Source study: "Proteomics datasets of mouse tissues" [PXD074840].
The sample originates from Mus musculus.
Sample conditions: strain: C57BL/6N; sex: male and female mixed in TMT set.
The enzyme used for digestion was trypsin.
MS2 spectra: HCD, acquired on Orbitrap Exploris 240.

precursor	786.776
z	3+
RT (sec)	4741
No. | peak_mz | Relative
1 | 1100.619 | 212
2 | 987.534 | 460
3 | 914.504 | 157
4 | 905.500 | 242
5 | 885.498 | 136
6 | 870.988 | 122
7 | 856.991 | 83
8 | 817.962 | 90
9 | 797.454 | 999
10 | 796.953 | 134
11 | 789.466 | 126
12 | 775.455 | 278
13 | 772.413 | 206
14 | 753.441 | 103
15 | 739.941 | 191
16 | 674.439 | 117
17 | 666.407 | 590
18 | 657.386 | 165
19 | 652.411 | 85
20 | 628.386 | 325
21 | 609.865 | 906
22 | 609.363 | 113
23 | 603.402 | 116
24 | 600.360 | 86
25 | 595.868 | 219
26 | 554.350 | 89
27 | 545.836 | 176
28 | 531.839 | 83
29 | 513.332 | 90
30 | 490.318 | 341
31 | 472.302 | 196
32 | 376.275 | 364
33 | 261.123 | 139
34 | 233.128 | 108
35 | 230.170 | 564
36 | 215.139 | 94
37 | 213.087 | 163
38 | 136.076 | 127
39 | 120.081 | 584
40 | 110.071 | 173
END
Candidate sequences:
  (+229.16)-LGLDFPN(+0.98)LPYLIDGSHK(+229.16) 98%
PTMs: a TMT 6/10/11-plex tag on the N-terminus, deamidation on N7 and a TMT 6/10/11-plex tag on K17 | Calculated monoisotopic mass: 2357.3037 Da | Matched intensity: 39% | Backbone bonds with an ion: 10 of 16 | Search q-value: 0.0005 | Precursor neutral mass: 2357.306 Da | Residues the ladder does not order: L1-D4, P6-N7, P9-L11
What each peak is: 110.071 -> imm H | 120.081 -> imm F | 136.076 -> imm Y | 230.170 -> cleaved tag | 376.275 -> y1 | 513.332 -> y2 | 600.360 -> y3 | 628.386 -> b4 | 657.386 -> y4 | 772.413 -> y5 | 775.455 -> b5 | 885.498 -> y6 | 987.534 -> b7 | 1100.619 -> b8